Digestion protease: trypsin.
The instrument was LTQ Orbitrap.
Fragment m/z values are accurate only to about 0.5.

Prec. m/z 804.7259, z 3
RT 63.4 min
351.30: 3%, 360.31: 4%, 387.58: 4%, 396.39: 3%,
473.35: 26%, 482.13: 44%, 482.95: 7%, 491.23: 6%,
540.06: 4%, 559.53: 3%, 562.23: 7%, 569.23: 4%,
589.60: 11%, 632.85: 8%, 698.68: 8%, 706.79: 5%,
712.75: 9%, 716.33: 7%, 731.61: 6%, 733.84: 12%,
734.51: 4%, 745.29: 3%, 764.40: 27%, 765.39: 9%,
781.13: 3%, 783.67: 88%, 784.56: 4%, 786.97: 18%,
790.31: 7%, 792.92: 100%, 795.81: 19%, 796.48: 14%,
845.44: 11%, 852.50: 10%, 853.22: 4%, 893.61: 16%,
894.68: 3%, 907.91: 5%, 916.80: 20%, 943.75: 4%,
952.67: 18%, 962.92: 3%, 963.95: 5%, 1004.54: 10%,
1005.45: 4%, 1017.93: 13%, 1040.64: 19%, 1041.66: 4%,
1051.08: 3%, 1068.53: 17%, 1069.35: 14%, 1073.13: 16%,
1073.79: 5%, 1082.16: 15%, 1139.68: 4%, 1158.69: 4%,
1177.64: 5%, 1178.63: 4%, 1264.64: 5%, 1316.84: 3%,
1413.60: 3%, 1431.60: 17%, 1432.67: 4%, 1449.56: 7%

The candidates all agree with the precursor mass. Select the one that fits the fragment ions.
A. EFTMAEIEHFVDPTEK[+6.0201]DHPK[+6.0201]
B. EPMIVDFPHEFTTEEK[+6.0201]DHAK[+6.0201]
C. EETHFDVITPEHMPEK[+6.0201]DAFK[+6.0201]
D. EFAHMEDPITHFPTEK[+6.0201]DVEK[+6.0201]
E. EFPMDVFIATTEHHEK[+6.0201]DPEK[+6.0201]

Candidate A: EFTMAEIEHFVDPTEK[+6.0201]DHPK[+6.0201]. b and y ions matched in the spectrum: 16 for A, 0 for B, 3 for C, 2 for D and 3 for E.

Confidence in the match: 0.99
Peaks accounted for:
1177.64 → y_10
589.60 → y_10++
731.61 → y_12++
795.81 → y_13++
852.50 → y_14++
916.80 → y_15++
952.67 → y_16++
1017.93 → y_17++
1068.53 → y_18++
712.75 → y_18+++
1449.56 → b_12
1082.16 → b_18++
786.97 → y_13-H2O++
491.23 → b_4-H2O
562.23 → b_5-H2O
1431.60 → b_12-H2O
1004.54 → b_17-H2O++
1073.13 → b_18-H2O++
482.13 → y_8++ or y_12-H2O+++
1178.63 → y_10 isotope
1432.67 → b_12-H2O isotope